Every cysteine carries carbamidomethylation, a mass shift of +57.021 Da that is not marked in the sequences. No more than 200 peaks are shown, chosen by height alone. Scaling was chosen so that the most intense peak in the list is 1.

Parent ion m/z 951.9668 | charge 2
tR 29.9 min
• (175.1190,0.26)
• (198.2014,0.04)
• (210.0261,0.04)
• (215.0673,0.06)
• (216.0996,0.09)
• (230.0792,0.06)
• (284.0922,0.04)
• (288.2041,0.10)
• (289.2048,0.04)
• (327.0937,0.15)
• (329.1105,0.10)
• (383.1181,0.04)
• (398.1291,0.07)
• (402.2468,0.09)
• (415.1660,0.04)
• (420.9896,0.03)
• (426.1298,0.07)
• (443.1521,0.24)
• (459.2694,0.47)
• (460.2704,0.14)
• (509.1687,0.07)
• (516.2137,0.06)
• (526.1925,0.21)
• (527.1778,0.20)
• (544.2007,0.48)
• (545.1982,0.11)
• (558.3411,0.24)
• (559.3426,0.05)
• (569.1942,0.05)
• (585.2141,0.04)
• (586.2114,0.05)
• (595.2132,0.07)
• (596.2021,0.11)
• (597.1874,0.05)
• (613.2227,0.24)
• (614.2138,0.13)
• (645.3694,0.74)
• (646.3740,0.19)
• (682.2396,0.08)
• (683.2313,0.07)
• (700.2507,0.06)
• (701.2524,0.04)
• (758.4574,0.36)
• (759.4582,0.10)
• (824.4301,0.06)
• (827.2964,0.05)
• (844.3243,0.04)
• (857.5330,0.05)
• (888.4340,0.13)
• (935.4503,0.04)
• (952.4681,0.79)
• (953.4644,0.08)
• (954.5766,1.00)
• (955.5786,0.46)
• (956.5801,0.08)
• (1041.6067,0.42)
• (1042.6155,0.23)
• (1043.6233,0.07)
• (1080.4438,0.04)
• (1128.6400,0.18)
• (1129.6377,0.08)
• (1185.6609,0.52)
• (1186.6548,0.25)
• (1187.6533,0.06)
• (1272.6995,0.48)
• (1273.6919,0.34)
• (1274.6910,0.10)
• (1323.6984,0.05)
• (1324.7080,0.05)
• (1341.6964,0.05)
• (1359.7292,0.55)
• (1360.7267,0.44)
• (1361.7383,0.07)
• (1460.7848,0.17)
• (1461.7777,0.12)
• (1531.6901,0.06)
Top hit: [Acetyl]-GDNNTSSGSSPVLSVGNIR - 0.99
Mods: acetylation on the N-terminus
Monoisotopic mass: 1901.9079 Da
Mass error: +5.9 ppm
Neutral mass: 1901.919 Da
Residues the ladder does not order: G1-D2
Fragment ions: {"175.1190": "y1 +R", "288.2041": "y2 +I", "402.2468": "y3 +N", "459.2694": "y4 +G", "558.3411": "y5 +V", "645.3694": "y6 +S", "758.4574": "y7 +L", "857.5330": "y8 +V", "954.5766": "y9 +P", "1041.6067": "y10 +S", "1128.6400": "y11 +S", "1185.6609": "y12 +G", "1272.6995": "y13 +S", "1359.7292": "y14 +S", "1460.7848": "y15 +T", "215.0673": "b2 +[Acetyl]-GD", "329.1105": "b3 +N", "443.1521": "b4 +N", "544.2007": "b5 +T", "426.1298": "b4-17", "526.1925": "b5-18", "527.1778": "b5-17", "613.2227": "b6-18", "614.2138": "b6-17", "700.2507": "b7-18", "216.0996": "NT internal", "230.0792": "DN internal", "289.2048": "y2 isotope", "460.2704": "y4 isotope", "559.3426": "y5 isotope", "646.3740": "y6 isotope", "701.2524": "b7-18 isotope", "759.4582": "y7 isotope", "955.5786": "y9 isotope", "956.5801": "y9 2nd isotope", "1042.6155": "y10 isotope", "1043.6233": "y10 2nd isotope", "1129.6377": "y11 isotope", "1186.6548": "y12 isotope", "1187.6533": "y12 2nd isotope", "1273.6919": "y13 isotope", "1274.6910": "y13 2nd isotope", "1360.7267": "y14 isotope", "1361.7383": "y14 2nd isotope", "1461.7777": "y15 isotope"}

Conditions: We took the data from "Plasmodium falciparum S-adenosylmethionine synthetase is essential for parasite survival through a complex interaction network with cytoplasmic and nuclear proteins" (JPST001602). Sample details: organism: Plasmodium falciparum; strain: NF54; extract: streptavidin pull-down of biotinylated proteins; method: nanoLC-MS/MS Orbitrap Exploris 480 DDA positive mode. Cleavage enzyme: trypsin. Tandem mass spectra were obtained by HCD.